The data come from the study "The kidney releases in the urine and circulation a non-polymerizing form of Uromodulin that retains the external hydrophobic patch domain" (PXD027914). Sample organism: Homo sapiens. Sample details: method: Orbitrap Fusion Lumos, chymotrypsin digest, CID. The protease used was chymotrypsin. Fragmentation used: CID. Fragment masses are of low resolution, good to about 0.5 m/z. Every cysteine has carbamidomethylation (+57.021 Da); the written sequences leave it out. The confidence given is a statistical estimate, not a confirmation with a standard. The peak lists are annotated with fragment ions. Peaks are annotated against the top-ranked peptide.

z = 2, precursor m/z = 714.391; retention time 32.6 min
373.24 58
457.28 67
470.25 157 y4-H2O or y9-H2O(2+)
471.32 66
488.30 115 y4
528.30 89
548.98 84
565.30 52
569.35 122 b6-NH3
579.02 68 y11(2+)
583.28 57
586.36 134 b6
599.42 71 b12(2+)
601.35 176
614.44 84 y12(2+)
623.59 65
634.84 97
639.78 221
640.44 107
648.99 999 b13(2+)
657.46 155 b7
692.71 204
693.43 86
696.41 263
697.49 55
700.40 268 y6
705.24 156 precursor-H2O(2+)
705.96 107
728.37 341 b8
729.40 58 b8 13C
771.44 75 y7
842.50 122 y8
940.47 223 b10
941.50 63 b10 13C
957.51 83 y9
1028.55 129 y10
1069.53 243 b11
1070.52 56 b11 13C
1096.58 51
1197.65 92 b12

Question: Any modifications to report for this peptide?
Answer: Nope.

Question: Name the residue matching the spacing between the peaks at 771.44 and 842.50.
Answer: Subtraction gives 71.06, which matches the residue mass of alanine (A) (71.04).

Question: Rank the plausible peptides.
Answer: SLAKADAAPDEKVL
Probability correct: 99%